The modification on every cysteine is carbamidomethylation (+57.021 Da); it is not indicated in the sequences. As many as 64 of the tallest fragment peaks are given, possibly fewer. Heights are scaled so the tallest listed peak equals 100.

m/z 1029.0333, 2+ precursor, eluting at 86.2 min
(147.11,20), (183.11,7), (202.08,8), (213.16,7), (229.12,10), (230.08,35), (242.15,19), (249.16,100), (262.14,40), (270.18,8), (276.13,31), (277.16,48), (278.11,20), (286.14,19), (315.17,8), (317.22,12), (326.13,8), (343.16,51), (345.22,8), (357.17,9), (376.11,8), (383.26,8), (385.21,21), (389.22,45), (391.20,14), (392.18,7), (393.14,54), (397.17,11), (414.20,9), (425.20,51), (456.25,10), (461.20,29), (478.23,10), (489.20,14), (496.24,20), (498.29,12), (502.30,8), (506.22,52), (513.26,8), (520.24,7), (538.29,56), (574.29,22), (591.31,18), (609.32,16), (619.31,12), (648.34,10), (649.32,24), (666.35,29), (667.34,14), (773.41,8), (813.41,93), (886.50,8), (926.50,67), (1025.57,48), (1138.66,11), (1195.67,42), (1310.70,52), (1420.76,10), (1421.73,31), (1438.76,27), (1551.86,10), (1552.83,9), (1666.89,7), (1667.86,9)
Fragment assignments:
147.11 y(1)
202.08 internal-ND-CO
213.16 internal-LV
229.12 internal-DL
230.08 internal-ND
242.15 internal-LQ
249.16 a(2)
262.14 y(2)
270.18 internal-GLV
276.13 internal-FQ
277.16 b(2)
278.11 internal-YN
286.14 internal-DGL
343.16 internal-NDL
357.17 internal-DLQ
383.26 internal-GLVI
385.21 internal-DGLV
389.22 internal-IFQ
391.20 b(3)
392.18 internal-LYD
393.14 internal-YND
414.20 internal-LQDG
425.20 y(3)
478.23 a(4)
489.20 b(4)-NH3
502.30 internal-IFQL
506.22 b(4)
520.24 internal-QLYD
538.29 y(4)
591.31 a(5)
619.31 b(5)
648.34 y(5)-H2O
649.32 y(5)-NH3
666.35 y(5)
813.41 y(6)
926.50 y(7)
1025.57 y(8)
1138.66 y(9)
1195.67 y(10)
1310.70 y(11)
1421.73 y(12)-NH3
1438.76 y(12)
Leading candidate: LYNDLQDGLVIFQLYDK
Conf.: near certain, 99%
PTMs: none; Elemental formula: C96H145N21O29; Theoretical neutral mass: 2056.0517 Da; Error: +0.2 ppm; Explained intensity: 83%; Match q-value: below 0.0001; Taxon: Dreissena polymorpha; Precursor neutral mass: 2056.052 Da

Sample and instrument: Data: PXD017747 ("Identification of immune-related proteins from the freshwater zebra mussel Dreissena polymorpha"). The sample originates from Dreissena polymorpha. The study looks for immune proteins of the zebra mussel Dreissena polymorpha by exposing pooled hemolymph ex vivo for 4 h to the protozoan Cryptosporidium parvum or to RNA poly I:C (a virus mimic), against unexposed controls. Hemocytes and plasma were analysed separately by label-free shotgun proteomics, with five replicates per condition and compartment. Enzyme used for proteolysis: trypsin. MS instrument: Q Exactive HF.